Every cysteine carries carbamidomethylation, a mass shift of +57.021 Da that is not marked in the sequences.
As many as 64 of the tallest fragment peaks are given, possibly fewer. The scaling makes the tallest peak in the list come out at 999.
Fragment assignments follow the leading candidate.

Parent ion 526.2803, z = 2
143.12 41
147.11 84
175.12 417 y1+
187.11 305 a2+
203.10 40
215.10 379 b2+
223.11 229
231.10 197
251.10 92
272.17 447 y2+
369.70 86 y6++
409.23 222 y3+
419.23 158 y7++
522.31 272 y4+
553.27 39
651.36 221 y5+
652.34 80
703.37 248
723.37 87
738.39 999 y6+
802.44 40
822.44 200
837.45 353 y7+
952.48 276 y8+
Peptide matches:
1) VDVSELHPR (99%)
Elemental formula: C45H74N14O15 | Calculated monoisotopic mass: 1050.5458 Da | Cleavages seen: 8 of 8 | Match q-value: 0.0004 | Precursor neutral mass: 1050.546 Da | Residues the ladder does not order: none

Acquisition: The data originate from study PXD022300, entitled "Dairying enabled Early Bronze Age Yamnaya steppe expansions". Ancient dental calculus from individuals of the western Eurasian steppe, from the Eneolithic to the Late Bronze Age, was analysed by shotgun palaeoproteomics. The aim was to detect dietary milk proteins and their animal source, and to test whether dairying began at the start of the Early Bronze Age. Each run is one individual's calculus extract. Sample conditions: organism: Homo sapiens; material: dental calculus (ancient). Cleavage enzyme: trypsin. Instrument: Q Exactive HF.